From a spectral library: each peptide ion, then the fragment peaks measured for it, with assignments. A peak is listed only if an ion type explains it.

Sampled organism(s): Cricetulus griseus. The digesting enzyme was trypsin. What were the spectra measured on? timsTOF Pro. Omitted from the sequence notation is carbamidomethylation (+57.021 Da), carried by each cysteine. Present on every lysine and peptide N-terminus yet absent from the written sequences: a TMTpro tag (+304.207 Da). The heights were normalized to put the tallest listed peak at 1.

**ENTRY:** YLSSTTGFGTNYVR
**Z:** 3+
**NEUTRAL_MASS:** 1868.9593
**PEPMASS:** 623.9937
MZ         INTENSITY  ion
================================
120.082    1.00       immonium F
136.076    0.46       immonium Y
257.160    0.43       y2-NH3+
468.282    0.35       b1+
581.360    0.23       b2+
709.360    0.21       y6+
913.449    0.16       y8+
668.395    0.09       b3+
856.432    0.09       y7+
377.182    0.07       int. NYV
437.253    0.07       y3+
420.224    0.05       y3-NH3+
755.423    0.05       b4+
737.412    0.04       b4-H2O+
440.283    0.04       a1+
635.314    0.03       y5-NH3+
618.328    0.03       precursor-NH3+++
691.354    0.03       y6-H2O+
Confidence: 99%